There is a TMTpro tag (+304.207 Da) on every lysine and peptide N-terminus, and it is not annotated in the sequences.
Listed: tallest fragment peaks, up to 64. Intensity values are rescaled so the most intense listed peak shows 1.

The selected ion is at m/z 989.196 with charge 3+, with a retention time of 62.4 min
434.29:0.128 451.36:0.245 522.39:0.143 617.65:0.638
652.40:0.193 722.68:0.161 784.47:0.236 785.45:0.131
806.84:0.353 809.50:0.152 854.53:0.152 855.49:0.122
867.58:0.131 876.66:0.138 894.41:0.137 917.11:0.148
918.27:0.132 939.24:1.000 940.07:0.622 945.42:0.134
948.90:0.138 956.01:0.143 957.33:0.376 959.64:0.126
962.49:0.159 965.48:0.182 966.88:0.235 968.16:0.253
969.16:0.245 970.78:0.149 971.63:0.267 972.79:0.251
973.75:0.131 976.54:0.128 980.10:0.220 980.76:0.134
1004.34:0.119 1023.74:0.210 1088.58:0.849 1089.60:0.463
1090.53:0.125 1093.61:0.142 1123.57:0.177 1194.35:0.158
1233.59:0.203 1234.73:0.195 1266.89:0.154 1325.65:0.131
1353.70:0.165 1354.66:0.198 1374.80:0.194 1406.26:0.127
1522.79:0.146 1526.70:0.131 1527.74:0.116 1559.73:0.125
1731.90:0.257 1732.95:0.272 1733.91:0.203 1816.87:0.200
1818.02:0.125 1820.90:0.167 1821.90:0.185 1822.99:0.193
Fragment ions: 784.47 y7; 1233.59 y12; 617.65 y12^2; 722.68 y14^2 +PL; 806.84 y16^2 +PA; 939.24 y19^2 +PPA; 434.29 b1 +E; 959.64 b6; 1088.58 b7 +E; 1353.70 b10 +PPA; 1731.90 b14; 785.45 y7 M+1; 1089.60 b7 M+1; 1234.73 y12 M+1; 1732.95 b14 M+1
Assignment: EPPPAYEPPAPAPLPPPSAPSLQPSR isolated at M+1 (0.50); EPPPAYEPPAPAPLPPPSAPSLQ[Deamidated]PSR (0.05)
The extra dalton could be deamidation or an isotope peak.
Precursor neutral mass: 2964.566 Da (M+1 peak)

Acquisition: Sampled organism(s): Homo sapiens. Conditions of this sample: strain: HEK293T; material: cultured cells; extract: AHA-labelled newly synthesized proteins, streptavidin enrichment. Protease: trypsin. Acquisition details: instrument Orbitrap Fusion Lumos, fragmentation CID. Fragment masses are of low resolution, good to about 0.5 m/z.